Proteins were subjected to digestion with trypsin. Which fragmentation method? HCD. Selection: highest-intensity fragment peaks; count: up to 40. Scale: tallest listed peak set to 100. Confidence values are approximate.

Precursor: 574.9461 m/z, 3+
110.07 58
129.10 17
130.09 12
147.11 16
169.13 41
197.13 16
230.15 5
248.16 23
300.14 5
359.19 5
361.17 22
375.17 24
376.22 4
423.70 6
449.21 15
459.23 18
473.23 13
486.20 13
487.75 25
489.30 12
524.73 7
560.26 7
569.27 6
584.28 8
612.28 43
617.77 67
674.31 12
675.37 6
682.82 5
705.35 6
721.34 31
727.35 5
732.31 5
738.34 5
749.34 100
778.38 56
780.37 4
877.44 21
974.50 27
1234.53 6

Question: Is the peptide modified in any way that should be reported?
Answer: No modification to report.

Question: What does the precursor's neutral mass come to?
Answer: Neutral mass = 3 × (m/z − 1.00728) = 1721.816 Da.

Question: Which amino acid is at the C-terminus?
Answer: K, that is, lysine.

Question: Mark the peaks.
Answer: 147.11 y1, 248.16 y2, 489.30 y4, 675.37 y6, 778.38 y7, 877.44 y8, 974.50 y9, 487.75 y9^2, 449.21 b3, 612.28 b4, 749.34 b5, 375.17 b5^2, 423.70 b6^2, 473.23 b7^2, 524.73 b8^2, 560.26 b9^2, 1234.53 b10, 617.77 b10^2, 674.31 b11^2, 738.34 b12^2, 129.10 y1-H2O, 130.09 y1-NH3, 230.15 y2-H2O, 359.19 y3-NH3, 732.31 b5-NH3, 584.28 a4, 721.34 a5, 569.27 parent-NH3^3, 169.13 internal-PV-CO, 197.13 internal-PV, 300.14 internal-PVC, 486.20 internal-PVCAD, 110.07 Imm-H

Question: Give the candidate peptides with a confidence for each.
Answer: RYEYHPVCADLQTK (prob. 0.99)